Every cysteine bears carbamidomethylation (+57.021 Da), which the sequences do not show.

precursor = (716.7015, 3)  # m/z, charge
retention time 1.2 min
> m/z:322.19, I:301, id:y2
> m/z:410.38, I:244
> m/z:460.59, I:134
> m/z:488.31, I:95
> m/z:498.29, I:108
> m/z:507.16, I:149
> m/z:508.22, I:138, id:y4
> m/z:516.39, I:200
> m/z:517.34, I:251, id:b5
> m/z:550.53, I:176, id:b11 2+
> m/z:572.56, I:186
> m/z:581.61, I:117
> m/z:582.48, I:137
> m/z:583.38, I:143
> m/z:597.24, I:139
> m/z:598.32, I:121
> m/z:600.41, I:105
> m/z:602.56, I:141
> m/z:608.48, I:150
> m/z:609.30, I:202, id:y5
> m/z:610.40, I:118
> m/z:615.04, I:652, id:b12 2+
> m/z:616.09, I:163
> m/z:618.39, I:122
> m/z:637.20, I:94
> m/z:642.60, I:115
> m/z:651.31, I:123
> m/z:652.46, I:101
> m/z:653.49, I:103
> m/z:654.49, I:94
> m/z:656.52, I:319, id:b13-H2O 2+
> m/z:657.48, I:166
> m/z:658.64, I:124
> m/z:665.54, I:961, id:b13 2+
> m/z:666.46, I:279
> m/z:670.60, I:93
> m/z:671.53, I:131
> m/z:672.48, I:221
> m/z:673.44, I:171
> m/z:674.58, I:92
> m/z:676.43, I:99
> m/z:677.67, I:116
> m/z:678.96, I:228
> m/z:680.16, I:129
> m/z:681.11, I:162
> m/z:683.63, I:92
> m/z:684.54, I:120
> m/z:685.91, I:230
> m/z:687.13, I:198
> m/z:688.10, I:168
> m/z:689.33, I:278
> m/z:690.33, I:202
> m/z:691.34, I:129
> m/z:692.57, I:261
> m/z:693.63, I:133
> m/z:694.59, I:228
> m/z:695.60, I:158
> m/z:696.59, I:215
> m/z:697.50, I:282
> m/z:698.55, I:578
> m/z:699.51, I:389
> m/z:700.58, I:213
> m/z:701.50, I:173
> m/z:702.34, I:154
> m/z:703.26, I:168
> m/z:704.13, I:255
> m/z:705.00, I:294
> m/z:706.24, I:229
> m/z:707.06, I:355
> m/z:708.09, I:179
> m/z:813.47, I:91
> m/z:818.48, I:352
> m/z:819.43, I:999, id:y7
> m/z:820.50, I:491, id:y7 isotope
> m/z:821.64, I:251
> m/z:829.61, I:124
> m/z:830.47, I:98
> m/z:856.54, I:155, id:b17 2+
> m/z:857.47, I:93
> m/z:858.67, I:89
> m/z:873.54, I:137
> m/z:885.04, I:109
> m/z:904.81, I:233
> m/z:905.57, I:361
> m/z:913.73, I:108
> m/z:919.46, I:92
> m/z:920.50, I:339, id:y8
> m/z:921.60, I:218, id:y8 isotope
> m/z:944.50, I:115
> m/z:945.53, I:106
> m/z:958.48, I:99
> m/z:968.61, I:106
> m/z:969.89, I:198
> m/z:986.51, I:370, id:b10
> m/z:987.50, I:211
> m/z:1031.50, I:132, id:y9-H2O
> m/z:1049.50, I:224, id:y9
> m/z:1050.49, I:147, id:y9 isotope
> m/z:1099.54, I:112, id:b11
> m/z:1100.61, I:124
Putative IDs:
1. GLM(+15.99)AKPDGSIIETPITAN(+0.98)FR, good, 90%
Mods: oxidation on M3 and deamidation on N18
Molecular formula: C94H154N24O31S
Calculated monoisotopic mass: 2147.0933 Da
Precursor error: -4.9 ppm
Explained intensity: 31%
Measured neutral mass: 2147.083 Da
Order taken from the database: G1-K5, P6-I10, P14-I15, F19-R20

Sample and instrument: The proteins underwent trypsin digestion. Spectra from LTQ Orbitrap Velos. MS2 resolution: low (0.5 m/z tolerance).